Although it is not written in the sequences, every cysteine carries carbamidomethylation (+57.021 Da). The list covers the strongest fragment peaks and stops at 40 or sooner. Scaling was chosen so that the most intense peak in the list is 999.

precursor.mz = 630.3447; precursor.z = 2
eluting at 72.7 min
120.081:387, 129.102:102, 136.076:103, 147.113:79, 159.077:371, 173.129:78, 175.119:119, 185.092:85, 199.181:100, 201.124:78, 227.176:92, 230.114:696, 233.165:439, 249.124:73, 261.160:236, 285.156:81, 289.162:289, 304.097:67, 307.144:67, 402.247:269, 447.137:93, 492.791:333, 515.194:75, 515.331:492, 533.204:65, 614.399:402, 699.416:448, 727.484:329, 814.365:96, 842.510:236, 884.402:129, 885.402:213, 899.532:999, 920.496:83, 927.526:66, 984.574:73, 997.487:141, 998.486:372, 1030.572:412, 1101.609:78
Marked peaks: b2+ 159.077 | y1+ 175.119 | int. II-CO 199.181 | int. II 227.176 | b3+ 230.114 | y3+ 289.162 | int. MGD 304.097 | y4+ 402.247 | b6-H2O+ 515.194 | y5+ 515.331 | b6+ 533.204 | y6+ 614.399 | y7+ 727.484 | y8+ 842.510 | y9+ 899.532 | y10+ 1030.572 | y11+ 1101.609
Rank 1: TGAMGDLVIIGGR
Posterior probability: 99%
Modified residues: none | Elemental formula: C53H94N16O17S | Error: +3.6 ppm | Intensity explained: 57% | Bonds covered: 10 of 12 | Precursor neutral mass: 1258.675 Da | Residues the ladder does not order: T1-G2

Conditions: The sample under study is from Cricetulus griseus. Conditions of this sample: strain: CHO-K1GS (non-antibody producing); material: cell pellet; medium: CD FortiCHO with 4 mM L-glutamine; treatment: cycloheximide before harvest; dose: 100 µg/ml for 5 min; time: 96 h (exponential phase). Proteolysis: trypsin. Instrument: Orbitrap Eclipse; fragmentation: HCD.